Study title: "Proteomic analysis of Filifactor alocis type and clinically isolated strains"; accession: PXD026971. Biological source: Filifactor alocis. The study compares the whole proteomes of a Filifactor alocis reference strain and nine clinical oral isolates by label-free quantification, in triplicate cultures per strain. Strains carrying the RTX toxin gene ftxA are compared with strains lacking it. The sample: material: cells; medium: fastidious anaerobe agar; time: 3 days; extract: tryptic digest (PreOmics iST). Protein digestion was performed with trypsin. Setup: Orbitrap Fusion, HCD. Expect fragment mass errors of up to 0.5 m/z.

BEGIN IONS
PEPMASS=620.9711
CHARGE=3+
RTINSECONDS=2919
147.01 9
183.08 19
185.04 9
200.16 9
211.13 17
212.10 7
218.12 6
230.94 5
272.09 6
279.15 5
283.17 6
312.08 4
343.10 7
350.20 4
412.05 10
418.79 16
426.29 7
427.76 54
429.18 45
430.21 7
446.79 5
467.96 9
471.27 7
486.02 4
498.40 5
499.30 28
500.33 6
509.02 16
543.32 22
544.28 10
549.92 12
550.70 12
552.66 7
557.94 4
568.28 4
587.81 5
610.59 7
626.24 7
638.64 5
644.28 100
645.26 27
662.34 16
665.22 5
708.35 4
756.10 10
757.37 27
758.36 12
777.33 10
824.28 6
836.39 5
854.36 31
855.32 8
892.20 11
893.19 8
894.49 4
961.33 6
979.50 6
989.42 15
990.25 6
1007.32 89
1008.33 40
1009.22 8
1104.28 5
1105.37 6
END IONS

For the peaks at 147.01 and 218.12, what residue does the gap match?
The distance between the peaks is 71.11, which fits the residue mass of alanine (A), 71.04.

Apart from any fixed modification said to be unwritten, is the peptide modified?
No, nothing to report.

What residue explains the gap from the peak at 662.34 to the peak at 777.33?
A difference of 114.99 is observed; it matches aspartate (D), residue mass 115.03.

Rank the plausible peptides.
KVDGVYDDDPITNPNAK, 0.99

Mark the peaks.
y1+ = 147.01 | a2+ = 200.16 | b2-NH3+ = 211.13 | y2+ = 218.12 | y5++ = 272.09 | b3+ = 343.10 | y8-H2O++ = 418.79 | y8++ = 427.76 | y4+ = 429.18 | y4+ M+1 = 430.21 | b8++ = 446.79 | a5+ = 471.27 | b5+ = 499.30 | b5+ M+1 = 500.33 | y5+ = 543.32 | y5+ M+1 = 544.28 | b10++ = 552.66 | y6-H2O+ = 626.24 | y6+ = 644.28 | b6+ = 662.34 | y7+ = 757.37 | y7+ M+1 = 758.36 | b7+ = 777.33 | y8-H2O+ = 836.39 | y8+ = 854.36 | y8+ M+1 = 855.32 | b9-H2O+ = 989.42 | b9-H2O+ M+1 = 990.25 | b9+ = 1007.32 | b9+ M+1 = 1008.33